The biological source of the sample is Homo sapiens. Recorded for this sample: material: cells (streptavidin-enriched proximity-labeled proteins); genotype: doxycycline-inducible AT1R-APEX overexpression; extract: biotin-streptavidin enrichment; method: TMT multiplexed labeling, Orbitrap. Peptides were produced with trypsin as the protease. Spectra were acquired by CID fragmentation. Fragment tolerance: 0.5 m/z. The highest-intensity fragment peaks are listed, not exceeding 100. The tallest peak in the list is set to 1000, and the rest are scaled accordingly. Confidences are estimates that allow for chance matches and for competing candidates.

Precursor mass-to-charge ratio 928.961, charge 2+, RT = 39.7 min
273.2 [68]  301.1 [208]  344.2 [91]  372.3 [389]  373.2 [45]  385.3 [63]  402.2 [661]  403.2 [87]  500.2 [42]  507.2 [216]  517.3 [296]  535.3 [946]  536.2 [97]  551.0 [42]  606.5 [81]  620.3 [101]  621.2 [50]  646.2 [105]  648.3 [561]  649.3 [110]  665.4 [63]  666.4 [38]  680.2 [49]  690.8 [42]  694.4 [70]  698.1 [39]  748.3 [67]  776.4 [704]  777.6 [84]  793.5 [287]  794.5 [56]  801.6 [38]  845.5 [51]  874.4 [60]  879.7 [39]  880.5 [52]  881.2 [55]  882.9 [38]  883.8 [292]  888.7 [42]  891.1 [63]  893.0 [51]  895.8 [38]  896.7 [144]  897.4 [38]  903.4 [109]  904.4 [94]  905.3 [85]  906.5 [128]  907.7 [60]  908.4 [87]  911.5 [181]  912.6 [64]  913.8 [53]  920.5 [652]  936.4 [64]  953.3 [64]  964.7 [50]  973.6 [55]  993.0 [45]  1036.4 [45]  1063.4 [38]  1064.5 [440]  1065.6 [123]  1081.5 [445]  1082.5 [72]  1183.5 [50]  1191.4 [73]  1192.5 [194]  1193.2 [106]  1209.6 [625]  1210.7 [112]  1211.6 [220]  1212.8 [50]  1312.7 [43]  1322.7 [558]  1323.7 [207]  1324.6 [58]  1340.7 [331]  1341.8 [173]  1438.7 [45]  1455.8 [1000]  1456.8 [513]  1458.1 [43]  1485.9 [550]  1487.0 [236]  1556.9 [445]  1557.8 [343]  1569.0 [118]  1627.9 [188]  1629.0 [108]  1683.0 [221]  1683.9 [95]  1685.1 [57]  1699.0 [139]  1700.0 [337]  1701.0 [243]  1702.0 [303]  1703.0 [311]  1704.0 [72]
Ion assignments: [(402.2, "y3 +LNR"), (646.2, "y5 +ED"), (793.5, "y6 +F"), (1081.5, "y8 +C[+57.0215]Q"), (1209.6, "y9 +Q"), (1322.7, "y10 +I"), (1485.9, "y11 +Y"), (1556.9, "y12 +A"), (301.1, "b1 +[+229.1629]-A"), (372.3, "b2 +A"), (535.3, "b3 +Y"), (648.3, "b4 +I"), (776.4, "b5 +Q"), (936.4, "b6 +C[+57.0215]"), (1064.5, "b7 +Q"), (1211.6, "b8 +F"), (1340.7, "b9 +E"), (1455.8, "b10 +D"), (1569.0, "b11 +L"), (1683.0, "b12 +N"), (385.3, "y3-NH3"), (500.2, "y4-NH3"), (1063.4, "y8-H2O"), (1192.5, "y9-NH3"), (1438.7, "b10-NH3"), (273.2, "a1"), (344.2, "a2"), (507.2, "a3"), (620.3, "a4"), (908.4, "a6"), (1312.7, "a9"), (517.3, "y4 or b3-H2O"), (373.2, "b2 isotope"), (403.2, "y3 isotope"), (536.2, "b3 isotope"), (649.3, "b4 isotope"), (777.6, "b5 isotope"), (794.5, "y6 isotope"), (1065.6, "b7 isotope"), (1082.5, "y8 isotope"), (1210.7, "y9 isotope"), (1212.8, "b8 isotope"), (1341.8, "b9 isotope"), (1456.8, "b10 isotope"), (1487.0, "y11 isotope"), (1557.8, "y12 isotope"), (1683.9, "b12 isotope")]
What it could be:
* [+229.1629]-AAYIQC[+57.0215]QFEDLNR [0.99]
PTMs: a TMT 6/10/11-plex tag on the N-terminus and carbamidomethylation on C6
Elemental formula: C78[13C]4H126N21[15N]O25S
Monoisotopic mass: 1855.9090 Da
Intensity explained: 69%
Bond coverage: 12 of 12
Organism: Homo sapiens
Neutral mass: 1855.907 Da
Specificity: one end was not made by the enzyme